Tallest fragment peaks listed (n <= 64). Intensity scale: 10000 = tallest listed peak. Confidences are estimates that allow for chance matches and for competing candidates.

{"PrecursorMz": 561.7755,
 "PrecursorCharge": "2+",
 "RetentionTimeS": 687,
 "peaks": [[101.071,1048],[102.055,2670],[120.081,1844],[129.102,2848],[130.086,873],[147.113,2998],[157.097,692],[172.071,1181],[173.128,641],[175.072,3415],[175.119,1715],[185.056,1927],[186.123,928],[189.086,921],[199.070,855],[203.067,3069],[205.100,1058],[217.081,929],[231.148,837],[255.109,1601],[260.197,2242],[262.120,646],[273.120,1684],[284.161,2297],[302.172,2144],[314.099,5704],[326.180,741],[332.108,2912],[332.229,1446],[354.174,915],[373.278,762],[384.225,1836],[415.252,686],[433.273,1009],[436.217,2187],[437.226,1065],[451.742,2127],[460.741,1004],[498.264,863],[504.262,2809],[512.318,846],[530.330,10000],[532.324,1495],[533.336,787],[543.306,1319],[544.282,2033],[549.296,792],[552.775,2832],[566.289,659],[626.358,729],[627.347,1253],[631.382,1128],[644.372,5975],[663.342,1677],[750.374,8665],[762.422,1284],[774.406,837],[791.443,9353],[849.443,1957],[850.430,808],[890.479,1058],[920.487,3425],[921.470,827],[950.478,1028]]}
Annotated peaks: y1+ +K = 147.113 | y3+ +GK = 332.229 | y4+ +T = 433.273 | y5+ +P = 530.330 | y6+ +N = 644.372 | y7+ +F = 791.443 | y8+ +E = 920.487 | y8++ = 460.741 | y9++ +S = 504.262 | b2+ +DS = 203.067 | b3+ +E = 332.108 | y1-H2O+ = 129.102 | y1-NH3+ = 130.086 | y5-H2O+ = 512.318 | y6-H2O+ = 626.358 | y6-NH3+ = 627.347 | y7-NH3+ = 774.406 | y8-H2O++ = 451.742 | b2-H2O+ = 185.056 | b3-H2O+ = 314.099 | a2+ = 175.072 | prec-H2O++ = 552.775 | int GK = 186.123 | int SE-CO = 189.086 | int SE-H2O = 199.070 | int SE = 217.081 | int FN = 262.120 | int PTGK = 384.225 | Imm-E = 102.055 | Imm-F = 120.081
Call: DSEFNPTGKK (confidence 99%)
Calculated mass: 1121.5353 Da
Precursor error: +1.0 ppm
Bonds covered: 8 of 9
Protein match: Xylose isomerase domain-containing protein TIM barrel (Celly_1663, F0RAT1)
Position in protein: 246-255
Precursor neutral mass: 1121.536 Da
Order not fixed by the main ion series: G8-K9
Probably co-isolated: GNTVSNLSSSR, 2+, precursor 561.28. Ions: b2+ = 172.071 | y1+ = 175.119 | b3+ = 273.120 | y4+ = 436.217 | y5+ = 549.296 | y6+ = 663.342 | y7+ = 750.374 | y8+ = 849.443

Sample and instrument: Species in the dataset: Cellulophaga lytica and Pseudosulfitobacter pseudonitzschiae. Sample details: material: cells from agar colonies; medium: RMAR agar (1.2% agar). Proteolytic enzyme: trypsin. Which instrument and fragmentation? Orbitrap Exploris 480 and HCD.